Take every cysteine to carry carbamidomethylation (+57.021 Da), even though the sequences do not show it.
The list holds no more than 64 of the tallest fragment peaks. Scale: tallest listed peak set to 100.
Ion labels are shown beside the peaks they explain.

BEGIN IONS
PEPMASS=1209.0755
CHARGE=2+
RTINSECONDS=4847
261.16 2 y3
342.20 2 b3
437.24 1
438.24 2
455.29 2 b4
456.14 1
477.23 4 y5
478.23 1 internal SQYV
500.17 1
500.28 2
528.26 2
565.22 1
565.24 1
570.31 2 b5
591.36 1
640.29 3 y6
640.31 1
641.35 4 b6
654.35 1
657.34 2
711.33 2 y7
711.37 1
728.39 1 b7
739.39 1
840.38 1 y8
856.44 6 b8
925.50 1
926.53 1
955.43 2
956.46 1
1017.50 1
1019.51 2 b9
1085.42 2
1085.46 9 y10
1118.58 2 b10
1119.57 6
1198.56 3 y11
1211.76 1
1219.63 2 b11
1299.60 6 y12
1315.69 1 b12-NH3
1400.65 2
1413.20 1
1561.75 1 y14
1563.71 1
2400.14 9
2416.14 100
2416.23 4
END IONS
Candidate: IDLLDASQYVTIMNEAYTN[Deamidated]GGK - fairly confident, 95%
Modifications: deamidation on N19
Bond coverage: 15 of 21
Precursor neutral mass: 2416.136 Da

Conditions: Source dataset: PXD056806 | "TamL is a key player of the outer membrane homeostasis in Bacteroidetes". The sample material stems from Flavobacterium johnsoniae. For digestion, trypsin was used. Spectrometer: timsTOF Pro.